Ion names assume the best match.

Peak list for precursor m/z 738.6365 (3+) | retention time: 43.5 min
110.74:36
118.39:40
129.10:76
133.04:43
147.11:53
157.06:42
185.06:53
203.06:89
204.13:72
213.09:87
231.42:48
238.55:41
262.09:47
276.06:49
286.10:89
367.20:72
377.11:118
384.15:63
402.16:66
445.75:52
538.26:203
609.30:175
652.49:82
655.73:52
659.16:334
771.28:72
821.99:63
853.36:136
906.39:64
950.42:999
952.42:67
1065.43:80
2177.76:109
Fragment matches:
- y1-H2O, 129.10
- C(cam) immonium, 133.04
- y1, 147.11
- b2-H2O, 185.06
- b2, 203.06
- y2, 204.13
- internal DP, 213.09
- internal TC(+57.02), 262.09
- internal C(+57.02)D, 276.06
- y3, 367.20
- internal TC(+57.02)D, 377.11
- b5-H2O, 384.15
- b5, 402.16
- y5, 538.26
- y6, 609.30
- b9-H2O, 771.28
- y8, 853.36
- y9, 950.42
- y10, 1065.43
Interpretation: SDAGASQDGVTC(+57.02)DPDEAGNYGK [90%]
Modified residues: carbamidomethylation on C12; Elemental formula: C87H132N26O40S; Monoisotopic mass: 2212.8815 Da; Bond coverage: 10 of 21; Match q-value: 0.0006

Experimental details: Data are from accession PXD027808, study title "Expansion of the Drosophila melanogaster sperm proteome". The material is from Drosophila melanogaster. Experimental condition: strain: w1118; material: sperm from seminal vesicles; time: 7 days old; medium: cornmeal medium. The peptides result from digestion with trypsin. Instrument: Q Exactive.